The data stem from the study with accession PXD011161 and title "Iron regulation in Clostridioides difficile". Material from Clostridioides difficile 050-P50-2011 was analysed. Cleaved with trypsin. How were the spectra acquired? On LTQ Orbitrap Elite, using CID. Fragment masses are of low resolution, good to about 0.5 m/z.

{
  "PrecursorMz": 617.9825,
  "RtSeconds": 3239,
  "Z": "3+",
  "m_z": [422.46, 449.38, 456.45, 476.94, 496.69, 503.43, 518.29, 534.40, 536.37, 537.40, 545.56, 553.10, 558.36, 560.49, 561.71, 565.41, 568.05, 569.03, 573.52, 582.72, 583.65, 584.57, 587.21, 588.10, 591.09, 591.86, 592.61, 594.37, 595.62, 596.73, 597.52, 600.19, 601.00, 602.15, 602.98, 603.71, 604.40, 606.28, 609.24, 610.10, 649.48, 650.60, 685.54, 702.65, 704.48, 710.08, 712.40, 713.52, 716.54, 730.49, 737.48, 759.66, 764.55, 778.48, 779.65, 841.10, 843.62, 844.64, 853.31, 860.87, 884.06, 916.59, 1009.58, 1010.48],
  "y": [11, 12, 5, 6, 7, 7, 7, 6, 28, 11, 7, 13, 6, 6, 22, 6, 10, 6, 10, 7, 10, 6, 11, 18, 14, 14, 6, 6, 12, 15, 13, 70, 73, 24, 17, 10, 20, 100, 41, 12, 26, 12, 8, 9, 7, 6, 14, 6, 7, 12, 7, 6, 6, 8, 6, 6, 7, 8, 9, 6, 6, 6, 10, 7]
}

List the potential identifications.
- EKDIMILGSSELSNSTK | 99%

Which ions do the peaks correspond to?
{"y5": 536.37, "y6": 649.48, "b6-18": 712.40, "b6": 730.49, "y4": 449.38, "y6 isotope": 650.60, "y5 isotope": 537.40, "b7^2+": 422.46, "y10": 1009.58, "b13^2+": 702.65, "b16-18^2+": 844.64, "y7": 778.48, "y10 isotope": 1010.48, "b7": 843.62, "b14^2+": 759.66, "y9^2+": 476.94}

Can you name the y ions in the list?
y4, y5, y6, y7, y9 and y10.